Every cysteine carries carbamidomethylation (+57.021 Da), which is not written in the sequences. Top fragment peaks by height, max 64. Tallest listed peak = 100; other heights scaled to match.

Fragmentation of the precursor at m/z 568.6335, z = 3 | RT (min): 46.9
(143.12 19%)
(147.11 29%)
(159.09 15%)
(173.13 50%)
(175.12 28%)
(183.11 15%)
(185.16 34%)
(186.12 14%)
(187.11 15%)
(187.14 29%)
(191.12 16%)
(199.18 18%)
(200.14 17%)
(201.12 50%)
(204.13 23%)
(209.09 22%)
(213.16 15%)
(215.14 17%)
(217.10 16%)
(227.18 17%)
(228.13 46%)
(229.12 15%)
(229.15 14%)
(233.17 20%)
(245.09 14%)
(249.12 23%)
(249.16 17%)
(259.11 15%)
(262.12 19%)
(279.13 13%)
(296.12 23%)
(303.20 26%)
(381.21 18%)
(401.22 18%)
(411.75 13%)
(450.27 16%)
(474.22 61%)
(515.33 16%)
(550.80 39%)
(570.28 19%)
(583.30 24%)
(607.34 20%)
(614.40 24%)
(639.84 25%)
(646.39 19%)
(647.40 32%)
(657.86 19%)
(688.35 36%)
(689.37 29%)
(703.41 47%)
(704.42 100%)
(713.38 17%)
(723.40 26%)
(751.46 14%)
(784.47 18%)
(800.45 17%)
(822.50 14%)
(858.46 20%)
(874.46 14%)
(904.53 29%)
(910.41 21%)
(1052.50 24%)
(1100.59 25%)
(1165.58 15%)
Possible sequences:
1) FNQTLYDAHVNLLR, very high
Mods: none
Formula: C77H118N22O22
Error: -0.3 ppm
Order not fixed by the main ion series: F1-N2, Y6-D7, N11-L13
What each peak is:
(143.12 19%) = n/a
(147.11 29%) = n/a
(159.09 15%) = n/a
(173.13 50%) = n/a
(175.12 28%) = y1
(183.11 15%) = n/a
(185.16 34%) = n/a
(186.12 14%) = n/a
(187.11 15%) = n/a
(187.14 29%) = n/a
(191.12 16%) = n/a
(199.18 18%) = n/a
(200.14 17%) = n/a
(201.12 50%) = n/a
(204.13 23%) = n/a
(209.09 22%) = n/a
(213.16 15%) = n/a
(215.14 17%) = n/a
(217.10 16%) = n/a
(227.18 17%) = n/a
(228.13 46%) = n/a
(229.12 15%) = n/a
(229.15 14%) = n/a
(233.17 20%) = n/a
(245.09 14%) = b2-NH3
(249.12 23%) = n/a
(249.16 17%) = n/a
(259.11 15%) = n/a
(262.12 19%) = b2
(279.13 13%) = n/a
(296.12 23%) = n/a
(303.20 26%) = n/a
(381.21 18%) = n/a
(401.22 18%) = n/a
(411.75 13%) = y7++
(450.27 16%) = n/a
(474.22 61%) = n/a
(515.33 16%) = y4
(550.80 39%) = y9++
(570.28 19%) = n/a
(583.30 24%) = n/a
(607.34 20%) = y10++
(614.40 24%) = y5
(639.84 25%) = n/a
(646.39 19%) = n/a
(647.40 32%) = n/a
(657.86 19%) = y11++
(688.35 36%) = n/a
(689.37 29%) = n/a
(703.41 47%) = n/a
(704.42 100%) = n/a
(713.38 17%) = y12-NH3++
(723.40 26%) = n/a
(751.46 14%) = y6
(784.47 18%) = n/a
(800.45 17%) = n/a
(822.50 14%) = y7
(858.46 20%) = n/a
(874.46 14%) = n/a
(904.53 29%) = n/a
(910.41 21%) = n/a
(1052.50 24%) = n/a
(1100.59 25%) = y9
(1165.58 15%) = n/a

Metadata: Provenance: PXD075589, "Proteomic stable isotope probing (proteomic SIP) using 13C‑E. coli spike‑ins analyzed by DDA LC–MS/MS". Conditions of this sample: organism: mouse gut microbiome with Escherichia coli spike-in; material: feces peptides spiked with E. coli peptides; treatment: 13C-labeled E. coli peptide spike-in; dose: 2 atom% 13C. Proteolytic enzyme: trypsin. Fragmentation by HCD; spectra measured on Orbitrap Fusion.